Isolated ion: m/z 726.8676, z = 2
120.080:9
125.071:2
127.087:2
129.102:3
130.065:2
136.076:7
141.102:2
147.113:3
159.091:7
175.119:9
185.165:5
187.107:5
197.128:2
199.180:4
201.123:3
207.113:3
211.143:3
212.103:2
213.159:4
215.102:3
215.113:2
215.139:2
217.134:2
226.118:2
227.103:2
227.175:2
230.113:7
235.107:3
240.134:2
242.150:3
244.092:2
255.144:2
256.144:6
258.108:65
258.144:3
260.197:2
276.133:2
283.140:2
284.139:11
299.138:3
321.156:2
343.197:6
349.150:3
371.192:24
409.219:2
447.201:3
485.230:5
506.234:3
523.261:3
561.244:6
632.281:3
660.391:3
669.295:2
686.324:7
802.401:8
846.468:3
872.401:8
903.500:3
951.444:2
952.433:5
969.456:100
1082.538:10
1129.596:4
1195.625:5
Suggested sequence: [Carbamyl]-DVLLPWYNAYR [confident]
Calculated monoisotopic mass: 1451.7197 Da; Mass error: +0.6 ppm; Matched intensity: 78%; Protein: Isoleucine--tRNA ligase, cytoplasmic (IARS1, P41252); Organism: Homo sapiens; Neutral mass: 1451.721 Da
Peaks accounted for:
ion	m/z
imm. Y	136.076
imm. W	159.091
y1	175.119
internal-VL-28	185.165
internal-LL-28	199.180
internal-AY-28	207.113
internal-LP	211.143
internal-VL	213.159
internal-LL	227.175
a2	230.113
internal-AY	235.107
internal-PW-28	256.144
b2	258.108
internal-PW	284.139
y2-17	321.156
a3	343.197
internal-YNA	349.150
b3	371.192
y3	409.219
internal-PWY	447.201
y7(2+)	485.230
y4-17	506.234
y4	523.261
internal-PWYN	561.244
internal-PWYNA	632.281
y5-17	669.295
y5	686.324
y6	872.401
y7-17	952.433
y7	969.456
y8	1082.538
y9	1195.625

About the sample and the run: Source organism: Homo sapiens. Experimental condition: clinical group: histologically normal; time: adult; material: monocytes; extract: basic reversed-phase peptide fractionation; method: basic reversed-phase fractionation, LTQ Orbitrap Elite; fraction: 05. Proteins were cut into peptides with trypsin. The fragmentation method was HCD.